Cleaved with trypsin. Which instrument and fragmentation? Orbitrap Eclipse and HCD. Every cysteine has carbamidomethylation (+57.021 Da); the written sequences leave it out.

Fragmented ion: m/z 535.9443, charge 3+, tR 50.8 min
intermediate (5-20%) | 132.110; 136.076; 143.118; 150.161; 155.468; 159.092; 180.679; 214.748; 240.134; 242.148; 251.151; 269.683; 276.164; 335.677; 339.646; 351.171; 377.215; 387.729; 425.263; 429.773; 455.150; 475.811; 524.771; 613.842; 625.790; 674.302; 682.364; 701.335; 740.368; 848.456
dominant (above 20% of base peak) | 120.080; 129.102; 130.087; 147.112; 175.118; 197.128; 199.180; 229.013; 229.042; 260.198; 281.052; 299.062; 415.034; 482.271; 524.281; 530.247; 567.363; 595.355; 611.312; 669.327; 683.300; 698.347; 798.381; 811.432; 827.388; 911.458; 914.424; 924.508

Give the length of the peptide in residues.
Residues: 14.

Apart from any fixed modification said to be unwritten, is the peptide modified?
Modifications to report: none.

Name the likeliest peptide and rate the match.
ERPVLPSSESFTTR
Probability: 99%

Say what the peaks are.
imm(F) 120.080, y1+ 175.118, y2+ 276.164, y3+ 377.215, b4+ 482.271, y4+ 524.281, a5+ 567.363, b5+ 595.355, y5+ 611.312, y7+ 827.388, b8-H2O+ 848.456, y8+ 914.424

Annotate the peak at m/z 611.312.
You are looking at y5+ at m/z 611.312, which corresponds to the last 5 residues (SFTTR), charge 1+.

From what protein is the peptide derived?
Nuclear receptor coactivator 2 (NCOA2, Q15596), residues 260 to 273.